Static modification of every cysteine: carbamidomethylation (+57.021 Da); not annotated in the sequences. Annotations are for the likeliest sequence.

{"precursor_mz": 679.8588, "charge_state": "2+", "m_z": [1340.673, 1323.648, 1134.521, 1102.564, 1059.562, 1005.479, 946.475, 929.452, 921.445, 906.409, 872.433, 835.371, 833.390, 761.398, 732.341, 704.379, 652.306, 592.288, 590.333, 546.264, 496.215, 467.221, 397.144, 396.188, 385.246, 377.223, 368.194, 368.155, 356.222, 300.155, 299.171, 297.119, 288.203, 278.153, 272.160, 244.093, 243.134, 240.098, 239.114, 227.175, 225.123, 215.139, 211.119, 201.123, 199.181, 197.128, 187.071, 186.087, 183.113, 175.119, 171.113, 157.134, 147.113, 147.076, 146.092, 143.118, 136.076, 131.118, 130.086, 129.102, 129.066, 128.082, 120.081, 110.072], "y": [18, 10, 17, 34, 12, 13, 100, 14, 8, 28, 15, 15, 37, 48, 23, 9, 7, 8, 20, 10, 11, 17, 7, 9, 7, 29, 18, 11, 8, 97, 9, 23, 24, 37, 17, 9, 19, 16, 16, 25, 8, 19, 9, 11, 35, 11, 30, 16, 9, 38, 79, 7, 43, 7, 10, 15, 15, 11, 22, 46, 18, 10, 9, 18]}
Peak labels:
y1-H2O	129.102
y1-NH3	130.086
a2	143.118
y1	147.113
b2	171.113
int. GQ	186.087
int. GE	187.071
int. EL-CO	215.139
int. EL-H2O	225.123
int. EL	243.134
a3	272.160
y2	278.153
int. LGQ	299.171
b3	300.155
y3	377.223
y6	590.333
y7	704.379
y8	761.398
y9-NH3	872.433
y10-NH3	929.452
y10	946.475
y11	1059.562
ID: LGELGQGNGGVVMK (secure)
Modified residues: none
Chemical formula: C57H99N17O19S
Calculated monoisotopic mass: 1357.7024 Da
Share of listed intensity explained: 52%
Precursor neutral mass: 1357.703 Da
Order not fixed by the main ion series: L1-G2, G5-Q6, G9-V11

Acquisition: The study covers Spodoptera frugiperda and Trichoplusia ni. Recorded for this sample: strain: Sf21; material: cells; extract: tryptic peptides, high pH reversed-phase prefractionated; method: MaxQuant Andromeda peak list, HCD FTMS. The protein sample was treated with trypsin for digestion. Fragment m/z values are singly charged equivalents where a charge could be assigned, and as recorded otherwise.